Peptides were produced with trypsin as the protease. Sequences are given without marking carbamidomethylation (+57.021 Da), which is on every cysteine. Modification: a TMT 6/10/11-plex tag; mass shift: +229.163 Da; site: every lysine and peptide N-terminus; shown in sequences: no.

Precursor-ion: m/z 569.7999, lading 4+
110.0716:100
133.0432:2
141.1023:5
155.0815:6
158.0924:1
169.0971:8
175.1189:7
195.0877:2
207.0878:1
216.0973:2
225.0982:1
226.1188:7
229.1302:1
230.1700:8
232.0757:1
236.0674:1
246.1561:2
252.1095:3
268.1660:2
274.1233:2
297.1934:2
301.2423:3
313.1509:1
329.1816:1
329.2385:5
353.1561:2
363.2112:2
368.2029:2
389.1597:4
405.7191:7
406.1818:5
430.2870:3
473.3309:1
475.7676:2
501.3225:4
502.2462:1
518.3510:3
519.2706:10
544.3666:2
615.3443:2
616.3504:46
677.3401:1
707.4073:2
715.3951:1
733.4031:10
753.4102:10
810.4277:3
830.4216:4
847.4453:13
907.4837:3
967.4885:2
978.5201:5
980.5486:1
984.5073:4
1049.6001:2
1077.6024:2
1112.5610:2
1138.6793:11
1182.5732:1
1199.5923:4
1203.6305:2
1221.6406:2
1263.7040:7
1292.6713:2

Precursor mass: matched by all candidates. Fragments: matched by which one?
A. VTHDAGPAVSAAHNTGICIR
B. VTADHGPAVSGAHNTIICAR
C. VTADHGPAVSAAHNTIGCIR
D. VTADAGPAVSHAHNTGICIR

The answer is VTADHGPAVSGAHNTIICAR, option B. b and y ions with a match: 11 for A, 19 for B, 13 for C and 5 for D.

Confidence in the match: 99%
Peak identities: imm(H) at 110.0716 | b4 at 616.3504 | y7 at 847.4453 | y4 at 519.2706 | b5 at 753.4102 | y6 at 733.4031 | tag ion at 230.1700 | int(PA) at 169.0971 | b6++ at 405.7191 | int(GPA) at 226.1188 | y1 at 175.1189 | int(GP) at 155.0815 | b1 at 329.2385 | b8 at 978.5201 | int(PA-CO) at 141.1023 | y8 at 984.5073 | y3-NH3 at 389.1597 | b3 at 501.3225 | y11 at 1199.5923 | y7-NH3 at 830.4216 | b7 at 907.4837 | a1 at 301.2423 | b2 at 430.2870 | int(HN) at 252.1095 | b6 at 810.4277 | b5-H2O++ at 368.2029 | y2 at 246.1561 | b11 at 1221.6406 | int(HG) at 195.0877 | b12 at 1292.6713 | int(NT) at 216.0973 | y10 at 1112.5610 | int(HNT) at 353.1561 | b11-H2O at 1203.6305 | imm(C(cam)) at 133.0432 | int(PAV) at 268.1660 | int(IC) at 274.1233 | y1-NH3 at 158.0924 | y11-NH3 at 1182.5732 | a3 at 473.3309 | y2-NH3 at 229.1302 | y4-NH3 at 502.2462 | y6-H2O at 715.3951 | int(NTI) at 329.1816 | int(CA) at 232.0757